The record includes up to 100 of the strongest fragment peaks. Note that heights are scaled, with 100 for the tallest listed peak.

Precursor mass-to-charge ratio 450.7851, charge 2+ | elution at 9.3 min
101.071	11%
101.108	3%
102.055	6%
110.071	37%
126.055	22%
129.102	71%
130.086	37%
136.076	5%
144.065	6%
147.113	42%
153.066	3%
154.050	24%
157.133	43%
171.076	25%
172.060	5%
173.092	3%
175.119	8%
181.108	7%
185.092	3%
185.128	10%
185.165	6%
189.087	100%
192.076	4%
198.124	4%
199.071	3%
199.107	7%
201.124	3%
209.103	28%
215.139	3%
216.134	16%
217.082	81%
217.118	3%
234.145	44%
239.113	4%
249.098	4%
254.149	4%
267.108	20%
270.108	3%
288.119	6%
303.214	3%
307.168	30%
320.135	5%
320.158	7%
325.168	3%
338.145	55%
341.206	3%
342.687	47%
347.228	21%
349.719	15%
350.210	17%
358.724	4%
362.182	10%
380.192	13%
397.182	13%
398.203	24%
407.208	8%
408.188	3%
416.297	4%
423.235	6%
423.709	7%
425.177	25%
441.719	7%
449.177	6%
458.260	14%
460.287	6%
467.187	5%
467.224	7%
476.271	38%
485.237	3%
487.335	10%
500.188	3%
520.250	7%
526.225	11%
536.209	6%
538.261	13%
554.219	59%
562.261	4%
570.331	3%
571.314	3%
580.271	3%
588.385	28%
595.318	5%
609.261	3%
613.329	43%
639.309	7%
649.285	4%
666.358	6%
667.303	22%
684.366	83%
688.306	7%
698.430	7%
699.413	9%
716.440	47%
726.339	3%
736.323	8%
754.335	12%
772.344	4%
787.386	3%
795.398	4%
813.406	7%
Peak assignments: 147.113 (y1); 303.214 (y2); 416.297 (y3); 487.335 (y4); 588.385 (y5); 716.440 (y6); 358.724 (y6²⁺); 185.128 (b2); 129.102 (y1-H2O); 130.086 (y1-NH3); 698.430 (y6-H2O); 699.413 (y6-NH3); 349.719 (y6-H2O²⁺); 350.210 (y6-NH3²⁺); 157.133 (a2); 101.071 (immonium Q); 101.108 (immonium K)
Best candidate: AIQTAIRK
Confidence in the match: 99%
Could also be: none found
Calculated mass: 899.5553 Da
Precursor mass error: +0.4 ppm
Bonds covered: 6 of 7
From protein: RalBP1-associated Eps domain-containing protein 2 (REPS2, Q8NFH8)
Observed mass: 899.556 Da

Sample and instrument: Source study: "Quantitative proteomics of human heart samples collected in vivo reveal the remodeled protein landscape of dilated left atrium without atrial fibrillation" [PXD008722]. Sample from Homo sapiens. Tissue homogenized, TCA precipitated, reduced/alkylated, Lys-C/trypsin in-solution digest, C18 SepPak desalting, high-pH reversed-phase prefractionation into 12 fractions; nano-LC C18 1 h gradient, Q Exactive HF, positive ESI, data-dependent Top12 HCD. Sample conditions: material: right atrium biopsy; clinical group: mitral valve regurgitation; fraction: 10. The digesting enzyme was trypsin. Peptide fragmentation: HCD.